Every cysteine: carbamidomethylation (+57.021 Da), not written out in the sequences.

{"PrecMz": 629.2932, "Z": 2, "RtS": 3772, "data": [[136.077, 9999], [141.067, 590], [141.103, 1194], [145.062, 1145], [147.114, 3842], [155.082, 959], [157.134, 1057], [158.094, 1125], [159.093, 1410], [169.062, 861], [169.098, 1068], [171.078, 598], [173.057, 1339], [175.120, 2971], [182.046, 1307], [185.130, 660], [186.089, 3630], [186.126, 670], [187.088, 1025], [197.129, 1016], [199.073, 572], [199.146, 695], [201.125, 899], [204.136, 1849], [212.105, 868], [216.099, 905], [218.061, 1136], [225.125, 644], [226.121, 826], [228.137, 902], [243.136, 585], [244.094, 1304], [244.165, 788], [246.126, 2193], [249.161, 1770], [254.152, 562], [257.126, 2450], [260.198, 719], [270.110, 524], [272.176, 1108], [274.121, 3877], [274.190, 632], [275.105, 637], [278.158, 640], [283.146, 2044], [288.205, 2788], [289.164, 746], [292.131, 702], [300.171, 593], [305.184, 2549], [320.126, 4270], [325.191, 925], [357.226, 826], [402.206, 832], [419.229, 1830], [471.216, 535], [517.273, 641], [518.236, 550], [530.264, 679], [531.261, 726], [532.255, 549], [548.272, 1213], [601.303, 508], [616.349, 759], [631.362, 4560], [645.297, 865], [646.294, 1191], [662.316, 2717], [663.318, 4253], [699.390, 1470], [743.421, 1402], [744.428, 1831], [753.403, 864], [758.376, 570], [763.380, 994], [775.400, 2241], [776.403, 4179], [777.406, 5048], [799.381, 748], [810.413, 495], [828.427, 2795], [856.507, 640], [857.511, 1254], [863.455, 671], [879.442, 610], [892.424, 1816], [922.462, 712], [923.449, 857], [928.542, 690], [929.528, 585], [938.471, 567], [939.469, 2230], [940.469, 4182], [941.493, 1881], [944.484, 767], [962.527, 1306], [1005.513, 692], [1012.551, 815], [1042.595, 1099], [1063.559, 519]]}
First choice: DGFYLNENTGK, probability 0.99
Modifications: none; Chemical formula: C55H80N14O20; Precursor mass error: +3.6 ppm; Matched intensity: 25%; Bond coverage: 9 of 10; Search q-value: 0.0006; Source protein: Zonadhesin-like (A0A8R2R4Q9); Species: Bombyx mori; Precursor neutral mass: 1256.572 Da
What each peak is: 136.08 -> Imm-Y; 145.06 -> a2; 147.11 -> y1; 173.06 -> b2; 186.13 -> y2-H2O; 204.14 -> y2; 292.13 -> a3; 305.18 -> y3; 320.13 -> b3; 402.21 -> y4-NH3; 419.23 -> y4; 530.26 -> y5-H2O; 548.27 -> y5; 662.32 -> y6; 758.38 -> y7-NH3; 775.40 -> y7; 938.47 -> y8

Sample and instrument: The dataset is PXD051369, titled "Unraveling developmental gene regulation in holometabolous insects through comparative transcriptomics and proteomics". Taxon: Bombyx mori. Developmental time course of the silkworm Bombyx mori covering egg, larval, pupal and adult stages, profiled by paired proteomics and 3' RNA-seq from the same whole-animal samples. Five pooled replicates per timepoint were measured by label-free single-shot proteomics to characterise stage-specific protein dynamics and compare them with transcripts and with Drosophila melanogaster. The enzyme used for digestion was trypsin. Instrument and fragmentation method: Orbitrap Exploris 480, HCD.